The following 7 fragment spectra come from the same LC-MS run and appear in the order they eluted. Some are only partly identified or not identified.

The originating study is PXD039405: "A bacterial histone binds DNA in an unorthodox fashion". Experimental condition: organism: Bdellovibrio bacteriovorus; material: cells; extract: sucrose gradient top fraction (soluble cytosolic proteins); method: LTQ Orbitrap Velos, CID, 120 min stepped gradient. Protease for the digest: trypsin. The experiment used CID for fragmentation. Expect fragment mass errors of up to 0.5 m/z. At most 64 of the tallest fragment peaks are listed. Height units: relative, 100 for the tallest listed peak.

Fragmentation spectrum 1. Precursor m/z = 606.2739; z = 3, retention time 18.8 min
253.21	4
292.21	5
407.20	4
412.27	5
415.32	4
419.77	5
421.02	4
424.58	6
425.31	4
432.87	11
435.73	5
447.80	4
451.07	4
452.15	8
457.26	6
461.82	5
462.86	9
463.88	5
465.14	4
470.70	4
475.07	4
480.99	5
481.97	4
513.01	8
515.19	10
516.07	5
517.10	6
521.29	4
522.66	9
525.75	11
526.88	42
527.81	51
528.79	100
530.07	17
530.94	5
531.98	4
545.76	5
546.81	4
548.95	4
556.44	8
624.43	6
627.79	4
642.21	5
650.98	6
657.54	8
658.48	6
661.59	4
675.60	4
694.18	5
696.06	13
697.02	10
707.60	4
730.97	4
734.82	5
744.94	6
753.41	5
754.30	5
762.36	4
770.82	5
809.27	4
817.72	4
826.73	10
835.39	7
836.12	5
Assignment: no reliable match

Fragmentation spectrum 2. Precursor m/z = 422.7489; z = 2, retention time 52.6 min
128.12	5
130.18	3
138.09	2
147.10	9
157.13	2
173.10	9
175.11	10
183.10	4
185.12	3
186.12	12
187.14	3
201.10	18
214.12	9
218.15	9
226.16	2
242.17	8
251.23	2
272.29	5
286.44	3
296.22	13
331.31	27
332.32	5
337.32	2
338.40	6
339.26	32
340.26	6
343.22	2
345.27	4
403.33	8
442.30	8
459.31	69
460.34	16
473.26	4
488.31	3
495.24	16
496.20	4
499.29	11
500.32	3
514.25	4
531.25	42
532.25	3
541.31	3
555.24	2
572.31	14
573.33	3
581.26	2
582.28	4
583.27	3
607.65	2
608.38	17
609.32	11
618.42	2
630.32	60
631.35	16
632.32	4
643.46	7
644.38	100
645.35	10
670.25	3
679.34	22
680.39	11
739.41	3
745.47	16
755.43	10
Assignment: VTLQVER
Est. probability: 0.90
Lower-ranked matches: -
Precursor mass error: +2.2 ppm | Intensity explained: 34%
Peak labels: 157.13 = y1-H2O | 173.10 = a2 | 175.11 = y1 | 183.10 = b2-H2O | 201.10 = b2 | 296.22 = b3-H2O | 403.33 = y3 | 442.30 = b4 | 514.25 = y4-NH3 | 531.25 = y4 | 532.25 = y4 isotope | 541.31 = b5 | 644.38 = y5 | 645.35 = y5 isotope | 745.47 = y6

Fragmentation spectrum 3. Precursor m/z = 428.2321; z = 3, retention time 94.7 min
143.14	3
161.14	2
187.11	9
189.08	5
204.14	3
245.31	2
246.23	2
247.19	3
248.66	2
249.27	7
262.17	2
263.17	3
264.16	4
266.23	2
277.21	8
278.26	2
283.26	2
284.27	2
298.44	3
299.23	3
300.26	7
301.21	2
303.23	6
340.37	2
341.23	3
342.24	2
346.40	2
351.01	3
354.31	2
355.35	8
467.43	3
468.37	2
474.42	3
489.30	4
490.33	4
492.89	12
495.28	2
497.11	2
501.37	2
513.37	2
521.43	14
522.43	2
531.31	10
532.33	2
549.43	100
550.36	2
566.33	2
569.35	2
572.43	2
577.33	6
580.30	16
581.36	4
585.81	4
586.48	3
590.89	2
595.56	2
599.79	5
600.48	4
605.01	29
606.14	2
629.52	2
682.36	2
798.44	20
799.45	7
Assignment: no reliable match

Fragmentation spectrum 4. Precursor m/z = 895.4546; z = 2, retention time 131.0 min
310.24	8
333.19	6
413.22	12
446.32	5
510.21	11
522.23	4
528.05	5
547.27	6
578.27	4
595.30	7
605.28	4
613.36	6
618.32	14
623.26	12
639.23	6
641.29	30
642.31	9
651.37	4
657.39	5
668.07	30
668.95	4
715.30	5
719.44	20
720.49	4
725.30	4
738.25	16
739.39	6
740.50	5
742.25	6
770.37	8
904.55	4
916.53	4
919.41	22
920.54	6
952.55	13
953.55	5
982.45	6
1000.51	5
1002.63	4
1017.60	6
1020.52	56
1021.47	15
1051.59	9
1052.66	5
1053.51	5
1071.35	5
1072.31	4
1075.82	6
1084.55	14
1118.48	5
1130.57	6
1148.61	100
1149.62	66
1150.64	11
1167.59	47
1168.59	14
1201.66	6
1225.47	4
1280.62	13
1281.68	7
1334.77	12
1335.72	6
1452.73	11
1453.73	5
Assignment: no confident match

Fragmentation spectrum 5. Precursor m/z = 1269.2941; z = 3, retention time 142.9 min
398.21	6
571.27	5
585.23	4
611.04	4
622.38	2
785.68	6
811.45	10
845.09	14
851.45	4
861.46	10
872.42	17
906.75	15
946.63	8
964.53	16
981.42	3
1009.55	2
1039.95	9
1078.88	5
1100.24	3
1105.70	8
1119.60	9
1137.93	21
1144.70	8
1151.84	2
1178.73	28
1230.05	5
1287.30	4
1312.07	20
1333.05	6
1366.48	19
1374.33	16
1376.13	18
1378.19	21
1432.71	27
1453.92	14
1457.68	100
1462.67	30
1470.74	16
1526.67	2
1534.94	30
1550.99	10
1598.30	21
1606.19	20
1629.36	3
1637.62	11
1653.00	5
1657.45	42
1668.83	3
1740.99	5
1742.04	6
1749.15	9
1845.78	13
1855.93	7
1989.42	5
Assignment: no confident match

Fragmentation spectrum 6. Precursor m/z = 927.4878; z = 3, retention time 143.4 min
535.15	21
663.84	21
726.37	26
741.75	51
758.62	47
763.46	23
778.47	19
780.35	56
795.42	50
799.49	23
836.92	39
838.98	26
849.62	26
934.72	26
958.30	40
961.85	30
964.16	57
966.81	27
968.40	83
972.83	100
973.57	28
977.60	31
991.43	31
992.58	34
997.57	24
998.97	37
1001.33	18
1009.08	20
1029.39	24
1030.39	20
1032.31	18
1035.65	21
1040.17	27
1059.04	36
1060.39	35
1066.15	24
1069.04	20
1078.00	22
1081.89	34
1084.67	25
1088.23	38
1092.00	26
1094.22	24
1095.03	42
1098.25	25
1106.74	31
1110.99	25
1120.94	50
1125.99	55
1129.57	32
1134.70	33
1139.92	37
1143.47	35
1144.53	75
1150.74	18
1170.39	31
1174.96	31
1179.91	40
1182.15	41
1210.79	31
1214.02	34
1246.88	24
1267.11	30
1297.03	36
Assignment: no peptide assigned

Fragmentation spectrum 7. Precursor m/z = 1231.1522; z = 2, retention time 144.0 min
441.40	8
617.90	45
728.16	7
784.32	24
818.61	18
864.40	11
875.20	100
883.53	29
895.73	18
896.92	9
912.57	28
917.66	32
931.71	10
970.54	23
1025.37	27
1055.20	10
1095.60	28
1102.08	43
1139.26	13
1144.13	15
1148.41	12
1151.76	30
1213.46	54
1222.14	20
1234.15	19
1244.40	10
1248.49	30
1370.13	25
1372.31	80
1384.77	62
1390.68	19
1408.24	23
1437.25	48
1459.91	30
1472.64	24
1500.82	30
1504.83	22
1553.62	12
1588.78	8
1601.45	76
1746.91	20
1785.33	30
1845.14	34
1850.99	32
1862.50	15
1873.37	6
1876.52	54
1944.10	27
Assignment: not identified